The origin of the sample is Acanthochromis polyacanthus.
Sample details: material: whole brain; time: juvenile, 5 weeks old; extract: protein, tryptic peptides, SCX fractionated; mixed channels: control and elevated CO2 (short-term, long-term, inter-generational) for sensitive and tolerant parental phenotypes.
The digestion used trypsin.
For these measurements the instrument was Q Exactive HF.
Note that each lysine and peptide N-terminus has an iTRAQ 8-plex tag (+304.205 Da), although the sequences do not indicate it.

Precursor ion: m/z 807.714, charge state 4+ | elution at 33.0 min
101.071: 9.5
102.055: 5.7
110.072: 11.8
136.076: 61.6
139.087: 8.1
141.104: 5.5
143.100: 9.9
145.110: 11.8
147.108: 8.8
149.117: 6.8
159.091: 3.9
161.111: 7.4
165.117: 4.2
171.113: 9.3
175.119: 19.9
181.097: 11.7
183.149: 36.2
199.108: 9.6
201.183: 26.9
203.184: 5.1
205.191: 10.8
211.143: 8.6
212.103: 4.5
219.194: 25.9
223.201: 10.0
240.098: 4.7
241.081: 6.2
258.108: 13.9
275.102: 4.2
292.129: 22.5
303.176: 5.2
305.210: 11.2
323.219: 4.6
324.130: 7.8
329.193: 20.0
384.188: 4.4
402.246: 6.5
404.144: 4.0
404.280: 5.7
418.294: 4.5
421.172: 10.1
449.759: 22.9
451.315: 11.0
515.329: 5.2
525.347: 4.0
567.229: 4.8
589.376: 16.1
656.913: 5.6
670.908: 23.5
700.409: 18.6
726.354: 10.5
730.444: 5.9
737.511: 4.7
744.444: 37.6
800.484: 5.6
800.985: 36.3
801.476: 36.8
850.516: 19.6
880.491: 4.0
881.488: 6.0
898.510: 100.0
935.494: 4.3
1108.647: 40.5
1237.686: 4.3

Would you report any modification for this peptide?
No.

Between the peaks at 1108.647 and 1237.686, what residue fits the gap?
The match is glutamate (E): gap 129.039, residue mass 129.043.

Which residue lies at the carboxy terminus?
Arginine (R)

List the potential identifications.
KLAQQYFLVYQEPIPTGQLVQR
Chance of being right: 0.99

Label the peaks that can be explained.
* 898.510 = y8
* 136.076 = immonium Y
* 1108.647 = y10
* 744.444 = b7++
* 800.985 = b8++
* 183.149 = internal-PI-CO
* 670.908 = b6++
* 449.759 = y8++
* 292.129 = internal-QY
* 175.119 = y1
* 850.516 = b9++
* 700.409 = y6
* 589.376 = b5++
* 258.108 = internal-QE
* 181.097 = internal-PT-H2O
* 305.210 = cleaved tag
* 421.172 = internal-YQE
* 199.108 = internal-PT
* 101.071 = immonium Q
* 171.113 = internal-PT-CO
* 211.143 = internal-PI
* 402.246 = y3
* 881.488 = y8-NH3
* 102.055 = immonium E
* 303.176 = y2
* 515.329 = y4
* 240.098 = internal-QE-H2O
* 737.511 = b1
* 384.188 = internal-PTGQ
* 1237.686 = y11
* 525.347 = b4++
* 880.491 = y8-H2O

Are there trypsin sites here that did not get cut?
Yes: after K1 (1 in all).